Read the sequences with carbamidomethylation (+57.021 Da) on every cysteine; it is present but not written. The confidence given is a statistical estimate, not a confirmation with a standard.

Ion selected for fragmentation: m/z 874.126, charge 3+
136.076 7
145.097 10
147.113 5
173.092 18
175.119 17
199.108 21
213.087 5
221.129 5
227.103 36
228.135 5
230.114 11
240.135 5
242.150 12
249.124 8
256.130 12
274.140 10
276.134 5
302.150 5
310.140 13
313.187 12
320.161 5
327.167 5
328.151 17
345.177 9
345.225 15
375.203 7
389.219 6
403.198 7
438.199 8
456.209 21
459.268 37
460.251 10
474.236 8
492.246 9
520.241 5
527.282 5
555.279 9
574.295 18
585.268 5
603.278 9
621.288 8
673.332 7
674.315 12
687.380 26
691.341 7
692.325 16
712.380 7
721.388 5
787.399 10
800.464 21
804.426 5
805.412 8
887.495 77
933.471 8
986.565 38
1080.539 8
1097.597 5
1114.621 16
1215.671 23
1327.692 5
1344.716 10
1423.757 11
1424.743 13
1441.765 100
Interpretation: TATFAQ(+0.98)ALQFVPETQVSLLDNGLR
Confidence: 0.95
Not ruled out: TATFAQALQ(+0.98)FVPETQVSLLDNGLR (0.05)
Same sequence; the site is what is uncertain.
Modified residues: deamidation on Q6; Theoretical neutral mass: 2619.3544 Da; Share of listed intensity explained: 90%; Organism: Homo sapiens; Precursor neutral mass: 2619.356 Da; Order taken from the database: T1-A2, F4-A5, G22-L23
What each peak is for the leading candidate:
a_2	145.097
b_2	173.092
y_1	175.119
internal-PE-CO	199.108
internal-TF-CO	221.129
internal-PE	227.103
internal-QV	228.135
internal-TQ	230.114
internal-LQ	242.150
internal-TF	249.124
b_3-H2O	256.130
b_3	274.140
internal-QF	276.134
internal-ATF-H2O	302.150
internal-PET-H2O	310.140
internal-ALQ	313.187
internal-ATF	320.161
internal-PET	328.151
y_3	345.225
internal-QFV	375.203
internal-LQF	389.219
b_4-H2O	403.198
internal-PETQ	456.209
y_4	459.268
b_5-H2O	474.236
b_5	492.246
internal-PETQV	555.279
y_5	574.295
b_6-H2O	603.278
b_6	621.288
b_7-H2O	674.315
y_6	687.380
b_7	692.325
y_13-H2O²⁺	712.380
y_13²⁺	721.388
b_8-H2O	787.399
y_7	800.464
b_8	805.412
y_8	887.495
b_9	933.471
y_9	986.565
b_10	1080.539
y_10-NH3	1097.597
y_10	1114.621
y_11	1215.671
y_12-NH3	1327.692
y_12	1344.716
y_13-H2O	1423.757
y_13-NH3	1424.743
y_13	1441.765

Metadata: Sample origin: Homo sapiens. Sample details: clinical group: histologically normal; time: fetal; material: heart; extract: SDS-PAGE gel protein fractionation; method: gel fractionation, LTQ Orbitrap Velos; fraction: 16. Ions fragmented via HCD.